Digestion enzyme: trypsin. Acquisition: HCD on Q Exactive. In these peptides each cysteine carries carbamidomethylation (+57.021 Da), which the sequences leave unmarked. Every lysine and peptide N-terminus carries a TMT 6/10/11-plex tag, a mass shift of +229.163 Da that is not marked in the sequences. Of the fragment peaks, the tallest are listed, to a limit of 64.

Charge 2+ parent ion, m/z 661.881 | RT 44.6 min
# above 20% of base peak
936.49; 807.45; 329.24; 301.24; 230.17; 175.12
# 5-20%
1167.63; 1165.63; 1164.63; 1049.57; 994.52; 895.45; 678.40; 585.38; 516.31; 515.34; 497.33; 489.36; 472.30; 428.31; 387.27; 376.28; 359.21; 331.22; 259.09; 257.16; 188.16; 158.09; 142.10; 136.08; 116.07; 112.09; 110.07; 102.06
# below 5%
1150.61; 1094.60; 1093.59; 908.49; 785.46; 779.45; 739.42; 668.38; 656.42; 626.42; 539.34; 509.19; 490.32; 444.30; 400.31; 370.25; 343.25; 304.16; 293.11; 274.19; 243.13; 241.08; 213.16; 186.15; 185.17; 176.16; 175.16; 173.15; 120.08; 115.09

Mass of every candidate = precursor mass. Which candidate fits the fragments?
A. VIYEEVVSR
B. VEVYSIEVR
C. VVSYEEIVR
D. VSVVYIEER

(C)

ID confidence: firm
Matched peaks: 230.17: intact tag, 175.12: y1, 936.49: b6, 329.24: b1, 301.24: a1, 807.45: b5, 994.52: y8, 428.31: b2, 516.31: y4, 387.27: y3, 515.34: b3, 158.09: y1-NH3, 678.40: b4, 257.16: y2-NH3, 102.06: immonium E, 895.45: y7, 136.08: immonium Y, 1049.57: b7, 497.33: b3-H2O, 112.09: immonium R-NH3, 259.09: EE internal, 908.49: a6, 274.19: y2, 400.31: a2, 509.19: SYEE internal, 241.08: EE-H2O internal, 185.17: IV-CO internal, 213.16: IV internal, 293.11: YE internal, 779.45: a5, 370.25: y3-NH3, 243.13: EI internal